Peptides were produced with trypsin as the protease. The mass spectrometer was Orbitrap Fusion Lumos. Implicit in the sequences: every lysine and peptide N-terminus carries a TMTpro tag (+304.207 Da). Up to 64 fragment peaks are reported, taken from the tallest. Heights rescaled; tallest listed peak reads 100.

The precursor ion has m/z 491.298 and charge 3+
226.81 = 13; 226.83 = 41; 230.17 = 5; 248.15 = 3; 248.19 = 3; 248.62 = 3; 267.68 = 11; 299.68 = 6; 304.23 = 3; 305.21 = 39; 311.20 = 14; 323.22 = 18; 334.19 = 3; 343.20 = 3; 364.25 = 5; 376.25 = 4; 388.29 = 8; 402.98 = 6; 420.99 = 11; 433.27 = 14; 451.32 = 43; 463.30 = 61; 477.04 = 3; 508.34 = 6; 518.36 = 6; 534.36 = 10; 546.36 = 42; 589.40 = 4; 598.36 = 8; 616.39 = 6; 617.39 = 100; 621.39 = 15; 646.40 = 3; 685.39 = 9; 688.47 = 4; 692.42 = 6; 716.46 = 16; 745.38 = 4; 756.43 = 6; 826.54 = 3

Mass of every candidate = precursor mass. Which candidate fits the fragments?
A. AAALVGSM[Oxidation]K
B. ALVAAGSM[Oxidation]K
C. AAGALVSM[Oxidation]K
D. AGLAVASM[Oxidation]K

D

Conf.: 99%
Peaks accounted for:
  451.32 y1
  598.36 y2
  299.68 y2++
  685.39 y3
  343.20 y3++
  756.43 y4
  376.25 b1
  433.27 b2
  546.36 b3
  617.39 b4
  716.46 b5
  534.36 y2-CH4SO
  267.68 y2-CH4SO++
  621.39 y3-CH4SO
  311.20 y3-CH4SO++
  334.19 y3-H2O++
  692.42 y4-CH4SO
  518.36 a3
  589.40 a4
  688.47 a5
  305.21 intact tag